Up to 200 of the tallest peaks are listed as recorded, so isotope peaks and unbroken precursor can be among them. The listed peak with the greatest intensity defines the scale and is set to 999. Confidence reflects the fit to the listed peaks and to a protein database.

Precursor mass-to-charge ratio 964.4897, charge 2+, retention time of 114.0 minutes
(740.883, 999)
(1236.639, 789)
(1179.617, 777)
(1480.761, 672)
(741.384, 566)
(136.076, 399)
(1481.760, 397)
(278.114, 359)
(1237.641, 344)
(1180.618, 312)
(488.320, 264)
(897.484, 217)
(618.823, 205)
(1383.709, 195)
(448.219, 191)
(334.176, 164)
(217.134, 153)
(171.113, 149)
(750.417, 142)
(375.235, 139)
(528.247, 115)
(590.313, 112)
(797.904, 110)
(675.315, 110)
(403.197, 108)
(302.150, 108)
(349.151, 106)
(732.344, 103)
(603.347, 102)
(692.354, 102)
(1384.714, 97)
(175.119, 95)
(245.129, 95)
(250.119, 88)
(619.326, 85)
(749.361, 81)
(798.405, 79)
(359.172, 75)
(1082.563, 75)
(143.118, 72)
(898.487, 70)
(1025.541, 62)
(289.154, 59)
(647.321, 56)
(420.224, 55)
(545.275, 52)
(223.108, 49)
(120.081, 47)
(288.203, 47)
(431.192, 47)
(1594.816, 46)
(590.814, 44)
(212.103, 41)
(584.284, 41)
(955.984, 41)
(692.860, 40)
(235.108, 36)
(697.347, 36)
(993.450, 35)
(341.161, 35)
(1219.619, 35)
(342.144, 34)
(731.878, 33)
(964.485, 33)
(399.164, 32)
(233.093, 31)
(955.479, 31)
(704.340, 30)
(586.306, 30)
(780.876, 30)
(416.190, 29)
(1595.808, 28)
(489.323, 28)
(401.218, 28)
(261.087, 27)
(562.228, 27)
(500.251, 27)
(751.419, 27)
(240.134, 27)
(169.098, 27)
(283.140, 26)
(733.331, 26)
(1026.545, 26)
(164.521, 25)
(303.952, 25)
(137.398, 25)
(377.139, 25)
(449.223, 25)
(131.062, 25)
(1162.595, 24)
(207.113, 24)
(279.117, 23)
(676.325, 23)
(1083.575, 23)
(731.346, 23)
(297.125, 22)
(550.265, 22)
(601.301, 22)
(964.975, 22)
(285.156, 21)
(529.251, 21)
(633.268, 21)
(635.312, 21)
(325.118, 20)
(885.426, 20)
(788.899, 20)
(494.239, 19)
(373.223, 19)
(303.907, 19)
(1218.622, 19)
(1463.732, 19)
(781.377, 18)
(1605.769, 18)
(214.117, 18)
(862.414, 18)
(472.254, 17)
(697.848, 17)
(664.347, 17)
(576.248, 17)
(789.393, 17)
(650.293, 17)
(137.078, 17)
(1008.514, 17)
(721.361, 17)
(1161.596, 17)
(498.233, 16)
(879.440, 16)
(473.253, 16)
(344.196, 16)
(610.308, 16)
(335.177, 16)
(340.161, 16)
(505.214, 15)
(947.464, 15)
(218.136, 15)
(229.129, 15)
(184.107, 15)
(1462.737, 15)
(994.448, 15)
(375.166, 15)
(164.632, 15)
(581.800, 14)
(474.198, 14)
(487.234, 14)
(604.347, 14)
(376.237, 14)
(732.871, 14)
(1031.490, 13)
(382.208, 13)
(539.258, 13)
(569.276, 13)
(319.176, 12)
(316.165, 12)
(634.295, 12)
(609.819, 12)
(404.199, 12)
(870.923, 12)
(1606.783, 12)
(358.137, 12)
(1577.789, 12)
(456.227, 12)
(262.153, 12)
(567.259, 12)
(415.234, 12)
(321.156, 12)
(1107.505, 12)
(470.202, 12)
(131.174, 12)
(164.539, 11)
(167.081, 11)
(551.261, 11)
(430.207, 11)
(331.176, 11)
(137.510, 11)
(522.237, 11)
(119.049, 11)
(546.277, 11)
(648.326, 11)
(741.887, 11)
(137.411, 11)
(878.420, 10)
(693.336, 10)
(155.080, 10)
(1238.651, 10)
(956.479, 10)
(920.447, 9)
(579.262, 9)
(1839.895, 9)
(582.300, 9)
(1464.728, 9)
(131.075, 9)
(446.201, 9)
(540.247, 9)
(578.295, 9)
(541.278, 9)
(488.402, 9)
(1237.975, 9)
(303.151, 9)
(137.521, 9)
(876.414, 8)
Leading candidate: VAYNPFGPGQFFDLSIR, 99%
Chemical formula: C92H130N22O24
Calculated mass: 1926.9628 Da
Precursor error: +1.0 ppm
Explained intensity: 83%
Neutral mass: 1926.965 Da
Explained peaks: F immonium (120.081); Y immonium (136.076); Y immonium 13C (137.078); a2 (143.118); internal GP (155.080); b2 (171.113); y1 (175.119); internal NP-CO (184.107); internal AY-CO (207.113); internal NP (212.103); internal PF-CO (217.134); internal PF-CO 13C (218.136); internal AY (235.108); internal PF (245.129); internal YN-CO (250.119); internal YN (278.114); internal YN 13C (279.117); internal PGQ (283.140); y2 (288.203); internal PFG (302.150); internal PFG 13C (303.151); b3-H2O (316.165); b3 (334.176); b3 13C (335.177); internal GPGQ (340.161); internal AYN (349.151); internal NPF (359.172); internal YNP (375.166); y3 (375.235); y3 13C (376.237); a4 (420.224); b4-H2O (430.207); b4-NH3 (431.192); internal AYNP (446.201); b4 (448.219); b4 13C (449.223); internal PFGPG (456.227); y4 (488.320); y4 13C (489.323); internal YNPF (522.237); b5-NH3 (528.247); b5-NH3 13C (529.251); b5 (545.275); b5 13C (546.277); y10-NH3^2 (581.800); y10-NH3^2 13C (582.300); internal PFGPGQ (584.284); y10^2 (590.313); y10^2 13C (590.814); y5 (603.347); y5 13C (604.347); y11-H2O^2 (609.819); y11-NH3^2 (610.308); y11^2 (618.823); y11^2 13C (619.326); b6-NH3 (675.315); b7-H2O (731.346); y13-H2O^2 (731.878); y13^2 (740.883); y13^2 13C (741.384); y13^2 13C2 (741.887); b7 (749.361); y6 (750.417); y6 13C (751.419); y14-H2O^2 (788.899); y14^2 (797.904); y14^2 13C (798.405); y15-NH3^2 (870.923); y15^2 (879.440); b9-H2O (885.426); y7 (897.484); y7 13C (898.487); prec-H2O^2 (955.479); prec-NH3^2 (955.984); prec-NH3^2 13C (956.479); prec^2 (964.485); y8-NH3 (1008.514); y8 (1025.541); y8 13C (1026.545); b10 (1031.490); y9 (1082.563); y9 13C (1083.575); y10-H2O (1161.596); y10-NH3 (1162.595); y10 (1179.617); y10 13C (1180.618); y11-H2O (1218.622); y11-NH3 (1219.619); y11 (1236.639); y11 13C (1237.641); y11 13C2 (1238.651); y12 (1383.709); y12 13C (1384.714); y13-H2O (1462.737); y13-NH3 (1463.732); y13-NH3 13C (1464.728); y13 (1480.761); y13 13C (1481.760); y14-NH3 (1577.789); y14 (1594.816); y14 13C (1595.808)

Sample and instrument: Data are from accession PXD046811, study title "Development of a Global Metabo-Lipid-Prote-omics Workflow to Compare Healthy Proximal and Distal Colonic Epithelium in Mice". organism=Mus musculus. Proteins were cut into peptides with trypsin. Tandem mass spectra were obtained on Q Exactive HF-X by means of HCD fragmentation.